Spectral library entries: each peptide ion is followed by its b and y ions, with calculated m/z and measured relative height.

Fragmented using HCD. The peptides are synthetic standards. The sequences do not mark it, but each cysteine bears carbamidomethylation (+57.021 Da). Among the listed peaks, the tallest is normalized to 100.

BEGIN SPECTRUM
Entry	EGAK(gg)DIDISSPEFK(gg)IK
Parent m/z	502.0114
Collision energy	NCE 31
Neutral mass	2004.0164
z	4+
Peak m/z|rel_int|assignment
147.113|11|y1
187.071|2|b2
260.197|14|y2
325.205|3|y4++
422.196|2|b7++
438.253|100|y6++
464.257|1|y11+++
478.738|1|b8++
481.769|17|y7++
500.246|3|b4
502.335|31|y3
502.600|2|y12+++
525.285|6|y8++
581.827|2|y9++
615.273|6|b5
639.340|3|y10++
649.403|41|y4
728.357|3|b6
778.446|14|y5
843.384|14|b7
875.499|38|y6
956.468|2|b8
962.531|9|y7
1049.563|16|y8
1130.532|1|b10
END SPECTRUM

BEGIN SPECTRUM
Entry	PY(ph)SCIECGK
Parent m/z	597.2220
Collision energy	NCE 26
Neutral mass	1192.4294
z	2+
Peak m/z|rel_int|assignment
147.113|23|y1
204.134|53|y2
341.090|94|b2
364.165|100|y3
428.122|22|b3
493.208|47|y4
588.152|20|b4
606.292|16|y5
701.236|39|b5
766.322|15|y6
830.279|47|b6
853.354|89|y7
990.310|14|b7
1047.331|8|b8
1096.384|41|y8
END SPECTRUM

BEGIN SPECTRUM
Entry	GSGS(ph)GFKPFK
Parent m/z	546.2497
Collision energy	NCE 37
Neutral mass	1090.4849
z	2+
Peak m/z|rel_int|assignment
145.061|21|b2
147.113|61|y1
202.082|1|b3
294.181|37|y2
391.234|100|y3
519.329|22|y4
666.397|10|y5
723.419|14|y6
END SPECTRUM

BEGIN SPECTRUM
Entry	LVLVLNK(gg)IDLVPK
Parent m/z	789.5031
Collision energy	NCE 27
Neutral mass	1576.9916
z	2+
Peak m/z|rel_int|assignment
147.113|3|y1
213.160|36|b2
244.166|100|y2
326.244|43|b3
343.234|15|y3
425.312|25|b4
456.318|7|y4
538.396|8|b5
571.345|12|y5
577.351|12|y9++
618.390|2|b10++
626.885|14|y10++
652.439|2|b6
683.427|41|y11++
684.429|12|y6
894.577|6|b7
926.567|12|y7
1007.661|6|b8
1040.610|42|y8
1122.688|18|b9
1153.694|57|y9
1235.772|9|b10
1252.762|22|y10
1334.841|43|b11
1365.846|14|y11
END SPECTRUM

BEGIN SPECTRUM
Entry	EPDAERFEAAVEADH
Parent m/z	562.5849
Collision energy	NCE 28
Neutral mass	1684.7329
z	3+
Peak m/z|rel_int|assignment
156.077|61|y1
271.104|29|y2
285.630|31|y5++
321.148|7|y6++
342.141|43|y3
356.667|4|y7++
423.193|2|b7++
471.183|100|y4
494.722|2|y9++
570.252|83|y5
572.773|30|y10++
637.294|37|y11++
641.289|49|y6
672.807|21|b12++
712.326|41|y7
730.326|44|y13++
778.852|3|y14++
841.369|5|y8
988.437|3|y9
END SPECTRUM

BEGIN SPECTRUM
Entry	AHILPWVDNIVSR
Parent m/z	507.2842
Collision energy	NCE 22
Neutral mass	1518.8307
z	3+
Peak m/z|rel_int|assignment
175.119|3|y1
209.103|5|b2
237.655|2|y4++
262.151|17|y2
294.677|3|y5++
322.187|11|b3
352.190|8|y6++
359.705|31|b6++
361.219|93|y3
401.725|10|y7++
409.240|22|b7++
435.271|36|b4
466.753|6|b8++
474.303|20|y4
523.775|13|b9++
532.324|18|b5
543.291|7|y9++
580.317|16|b10++
588.346|32|y5
703.373|99|y6
718.404|100|b6
802.442|19|y7
817.472|19|b7
932.499|11|b8
1046.542|26|b9
1159.626|1|b10
END SPECTRUM

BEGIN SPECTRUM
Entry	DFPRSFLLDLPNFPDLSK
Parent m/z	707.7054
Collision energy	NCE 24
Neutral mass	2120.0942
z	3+
Peak m/z|rel_int|assignment
147.113|2|y1
234.145|4|y2
263.103|8|b2
347.229|3|y3
432.224|5|b7++
459.240|100|y8++
488.766|7|b8++
515.782|11|y9++
546.280|24|b9++
559.309|17|y5
602.822|11|b10++
629.838|1|y11++
651.348|2|b11++
706.377|10|y6
750.357|4|b6
781.904|3|b13++
820.420|11|y7
863.441|14|b7
917.473|92|y8
930.007|5|y16++
976.525|8|b8
1030.557|3|y9
1091.552|49|b9
1145.584|7|y10
1204.636|30|b10
END SPECTRUM

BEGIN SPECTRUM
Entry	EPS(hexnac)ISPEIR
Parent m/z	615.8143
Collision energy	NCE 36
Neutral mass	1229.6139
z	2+
Peak m/z|rel_int|assignment
175.119|28|y1
227.103|9|b2
257.653|4|y4++
288.203|56|y2
301.169|2|y5++
417.246|3|y3
514.298|66|y4
601.330|100|y5
714.414|12|y6
END SPECTRUM